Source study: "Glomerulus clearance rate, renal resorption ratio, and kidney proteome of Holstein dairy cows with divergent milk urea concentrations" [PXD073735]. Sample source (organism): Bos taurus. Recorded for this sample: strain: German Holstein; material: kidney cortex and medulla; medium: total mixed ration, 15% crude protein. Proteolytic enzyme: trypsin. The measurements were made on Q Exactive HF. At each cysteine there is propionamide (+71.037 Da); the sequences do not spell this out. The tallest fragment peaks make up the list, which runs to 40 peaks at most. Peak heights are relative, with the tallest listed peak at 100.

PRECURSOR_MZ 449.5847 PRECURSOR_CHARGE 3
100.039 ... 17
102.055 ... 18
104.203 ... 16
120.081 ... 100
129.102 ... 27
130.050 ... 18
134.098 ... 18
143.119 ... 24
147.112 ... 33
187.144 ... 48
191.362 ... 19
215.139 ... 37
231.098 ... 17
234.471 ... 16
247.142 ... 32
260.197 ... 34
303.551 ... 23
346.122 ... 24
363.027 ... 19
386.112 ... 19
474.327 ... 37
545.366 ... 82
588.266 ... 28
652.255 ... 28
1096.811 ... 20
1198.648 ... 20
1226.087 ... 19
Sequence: TLTEDEIATILK
Confidence in the match: high
Calculated monoisotopic mass: 1345.7341 Da
Precursor mass error: -1.3 ppm
Share of listed intensity explained: 43%
Bonds covered: 6 of 11
From protein: Serine/threonine-protein kinase 3 (STK3, A0JN96)
Residues: 117-128
Neutral mass: 1345.732 Da
Marked peaks:
immonium E 102.055
y1-18 129.102
y1 147.112
y3^2 187.144
b2 215.139
y2 260.197
internal TED 346.122
y4 474.327
y5 545.366